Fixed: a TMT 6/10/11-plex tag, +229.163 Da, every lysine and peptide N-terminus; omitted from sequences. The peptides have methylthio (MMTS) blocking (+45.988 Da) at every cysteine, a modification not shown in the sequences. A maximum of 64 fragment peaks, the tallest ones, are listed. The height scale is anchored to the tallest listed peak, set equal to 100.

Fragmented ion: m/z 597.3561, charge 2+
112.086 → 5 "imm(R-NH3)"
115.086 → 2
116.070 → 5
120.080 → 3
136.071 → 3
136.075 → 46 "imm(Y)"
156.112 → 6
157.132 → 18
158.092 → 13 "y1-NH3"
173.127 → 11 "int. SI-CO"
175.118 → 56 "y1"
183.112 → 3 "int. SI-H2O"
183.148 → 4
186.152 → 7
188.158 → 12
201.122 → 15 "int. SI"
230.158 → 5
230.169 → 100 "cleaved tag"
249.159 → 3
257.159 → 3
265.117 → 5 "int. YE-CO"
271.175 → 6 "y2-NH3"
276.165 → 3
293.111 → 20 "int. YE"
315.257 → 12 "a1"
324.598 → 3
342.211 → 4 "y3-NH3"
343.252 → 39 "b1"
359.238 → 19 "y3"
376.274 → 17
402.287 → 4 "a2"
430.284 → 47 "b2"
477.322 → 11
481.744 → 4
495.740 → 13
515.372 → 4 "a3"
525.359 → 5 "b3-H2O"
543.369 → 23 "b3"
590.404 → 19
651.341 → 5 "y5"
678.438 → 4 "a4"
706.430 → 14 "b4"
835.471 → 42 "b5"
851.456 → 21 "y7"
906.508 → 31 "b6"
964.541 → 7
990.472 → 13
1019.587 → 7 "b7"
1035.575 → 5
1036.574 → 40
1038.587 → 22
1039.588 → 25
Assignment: LSIYEALR
Reliability: 99%
Mods: only the fixed ones
Explained intensity: 69%
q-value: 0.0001
Precursor neutral mass: 1192.698 Da

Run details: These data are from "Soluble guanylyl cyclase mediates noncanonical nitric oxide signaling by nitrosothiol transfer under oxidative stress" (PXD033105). The study covers Mus musculus and Rattus norvegicus. Digestion protease: trypsin. Note that the instrument was Q Exactive HF.